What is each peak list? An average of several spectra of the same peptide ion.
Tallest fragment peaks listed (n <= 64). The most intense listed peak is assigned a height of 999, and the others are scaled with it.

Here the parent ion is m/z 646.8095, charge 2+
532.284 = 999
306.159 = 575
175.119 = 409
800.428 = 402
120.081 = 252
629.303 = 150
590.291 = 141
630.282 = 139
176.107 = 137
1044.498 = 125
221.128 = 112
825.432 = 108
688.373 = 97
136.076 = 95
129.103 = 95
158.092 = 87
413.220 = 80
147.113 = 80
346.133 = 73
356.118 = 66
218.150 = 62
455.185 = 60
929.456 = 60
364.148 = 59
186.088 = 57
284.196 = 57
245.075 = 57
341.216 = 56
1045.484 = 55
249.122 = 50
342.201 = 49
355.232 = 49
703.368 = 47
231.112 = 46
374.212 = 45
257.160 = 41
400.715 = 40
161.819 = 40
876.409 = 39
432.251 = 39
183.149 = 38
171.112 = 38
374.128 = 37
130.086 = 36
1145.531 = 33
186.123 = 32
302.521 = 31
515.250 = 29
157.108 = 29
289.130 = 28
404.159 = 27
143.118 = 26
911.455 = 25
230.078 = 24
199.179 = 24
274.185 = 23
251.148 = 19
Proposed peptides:
1. FTDEPISEAQR: 99%
Molecular formula: C55H85N15O21
Calculated mass: 1291.6044 Da
Explained intensity: 37%
Bonds covered: 8 of 10
Order not fixed by the main ion series: S7-E8, A9-Q10
What each peak is:
y1 175.12
y3 374.21
y5 590.29
y6 703.37
y7 800.43
y7++ 400.72
y8 929.46
y9 1044.50
y10 1145.53
b2 249.12
b3 364.15
y1-H2O 157.11
y1-NH3 158.09
y8-H2O 911.46
b2-H2O 231.11
b3-H2O 346.13
a2 221.13
imm. F 120.08
y9 isotope 1045.48

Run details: Organism: Escherichia coli. Ions fragmented via HCD.